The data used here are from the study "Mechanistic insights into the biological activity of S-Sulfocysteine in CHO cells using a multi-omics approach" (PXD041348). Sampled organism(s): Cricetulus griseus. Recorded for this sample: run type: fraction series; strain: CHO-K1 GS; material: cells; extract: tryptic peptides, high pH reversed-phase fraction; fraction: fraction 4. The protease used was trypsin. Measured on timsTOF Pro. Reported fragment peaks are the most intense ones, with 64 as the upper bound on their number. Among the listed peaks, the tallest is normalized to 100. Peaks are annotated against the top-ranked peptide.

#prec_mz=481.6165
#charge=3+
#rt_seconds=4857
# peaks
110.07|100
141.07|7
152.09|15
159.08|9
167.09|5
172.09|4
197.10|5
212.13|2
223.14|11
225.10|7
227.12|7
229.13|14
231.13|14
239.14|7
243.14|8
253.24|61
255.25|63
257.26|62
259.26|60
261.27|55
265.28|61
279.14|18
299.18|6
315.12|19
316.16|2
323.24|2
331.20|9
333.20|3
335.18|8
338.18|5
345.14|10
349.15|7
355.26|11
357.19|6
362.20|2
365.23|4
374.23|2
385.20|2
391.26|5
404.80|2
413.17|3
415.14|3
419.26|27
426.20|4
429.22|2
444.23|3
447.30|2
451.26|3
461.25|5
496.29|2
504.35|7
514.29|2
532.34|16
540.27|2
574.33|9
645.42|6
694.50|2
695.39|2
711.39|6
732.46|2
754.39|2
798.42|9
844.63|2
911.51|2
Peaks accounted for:
mz,ion
110.07,immonium H
316.16,y3-17
338.18,int. LSH
391.26,a1
419.26,b1
461.25,y4
504.35,a2
532.34,b2
574.33,y5
645.42,b3
711.39,y6
732.46,b4
798.42,y7
911.51,y8
Ranked matches:
1. [TMTpro]-NLLSHLQTGR - 99%
Modifications: a TMTpro tag on the N-terminus | Molecular formula: C56[13C]7H108N18[15N]2O18 | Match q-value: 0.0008 | Measured neutral mass: 1441.828 Da